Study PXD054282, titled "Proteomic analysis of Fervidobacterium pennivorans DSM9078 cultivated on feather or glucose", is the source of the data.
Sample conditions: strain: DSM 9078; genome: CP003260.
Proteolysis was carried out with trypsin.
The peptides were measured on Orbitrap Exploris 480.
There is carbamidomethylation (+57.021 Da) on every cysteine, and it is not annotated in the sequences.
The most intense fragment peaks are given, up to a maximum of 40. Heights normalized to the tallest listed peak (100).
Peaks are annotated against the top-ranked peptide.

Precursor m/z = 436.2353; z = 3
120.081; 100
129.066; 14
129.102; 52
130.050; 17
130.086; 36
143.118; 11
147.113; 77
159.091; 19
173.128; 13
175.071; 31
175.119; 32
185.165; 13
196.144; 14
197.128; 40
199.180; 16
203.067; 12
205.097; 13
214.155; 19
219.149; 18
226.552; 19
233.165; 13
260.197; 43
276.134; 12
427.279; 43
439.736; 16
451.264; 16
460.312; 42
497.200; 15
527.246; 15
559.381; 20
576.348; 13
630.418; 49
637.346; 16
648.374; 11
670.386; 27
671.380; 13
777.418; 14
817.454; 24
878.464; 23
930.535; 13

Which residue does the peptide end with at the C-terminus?
K = lysine.

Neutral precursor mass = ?
Using (m/z − 1.00728) × 3, the mass is 1305.684 Da.

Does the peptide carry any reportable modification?
Nope.

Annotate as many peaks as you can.
147.113: y1 +K, 648.374: y5, 777.418: y6 +E, 878.464: y7 +T, 439.736: y7^2, 203.067: b2 +DS, 129.102: y1-H2O, 130.086: y1-NH3, 175.071: a2

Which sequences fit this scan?
1) DSLLTELKEMK, 99%
Looks chimeric with: AGFVLFSVSHIK (3+, m/z 435.58): 129.066: b2, 260.197: y2, 276.134: b3, 670.386: y6, 817.454: y7, 930.535: y8